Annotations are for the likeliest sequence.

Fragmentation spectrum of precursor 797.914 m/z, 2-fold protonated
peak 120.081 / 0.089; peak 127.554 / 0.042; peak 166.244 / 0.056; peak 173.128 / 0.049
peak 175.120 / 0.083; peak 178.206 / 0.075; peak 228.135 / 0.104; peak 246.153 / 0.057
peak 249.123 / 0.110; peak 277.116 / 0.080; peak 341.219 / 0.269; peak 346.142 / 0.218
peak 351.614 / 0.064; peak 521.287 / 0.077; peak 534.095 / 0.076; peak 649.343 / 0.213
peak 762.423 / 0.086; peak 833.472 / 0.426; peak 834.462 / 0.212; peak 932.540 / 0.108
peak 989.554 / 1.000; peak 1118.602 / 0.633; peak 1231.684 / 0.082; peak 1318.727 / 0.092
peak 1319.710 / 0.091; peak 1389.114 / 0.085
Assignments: y1 = 175.120, y2 = 246.153, y4 = 521.287, y5 = 649.343, y6 = 762.423, y7 = 833.472, y8 = 932.540, y9 = 989.554, y10 = 1118.602, y11 = 1231.684, y12 = 1318.727, b2 = 277.116, b3-H2O = 346.142, a2 = 249.123, internal GVA = 228.135, internal GVAL = 341.219, immonium F = 120.081
Candidate: EFSLEGVALQQFAR [firm]
PTMs: none | Elemental formula: C72H111N19O22 | Backbone bonds with an ion: 11 of 13 | Precursor neutral mass: 1593.813 Da | Order not fixed by the main ion series: E1-F2, Q11-F12

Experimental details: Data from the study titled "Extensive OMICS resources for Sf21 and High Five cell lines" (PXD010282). Species in the dataset: Spodoptera frugiperda and Trichoplusia ni. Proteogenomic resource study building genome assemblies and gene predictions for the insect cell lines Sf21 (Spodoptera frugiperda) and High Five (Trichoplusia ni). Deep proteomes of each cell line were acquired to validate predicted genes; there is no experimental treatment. The sample: strain: High Five; material: cells; extract: tryptic peptides, high pH reversed-phase prefractionated; method: MaxQuant Andromeda peak list, HCD FTMS. Protein digestion was performed with trypsin. Charge deconvolution was applied to those fragments whose charge was readable.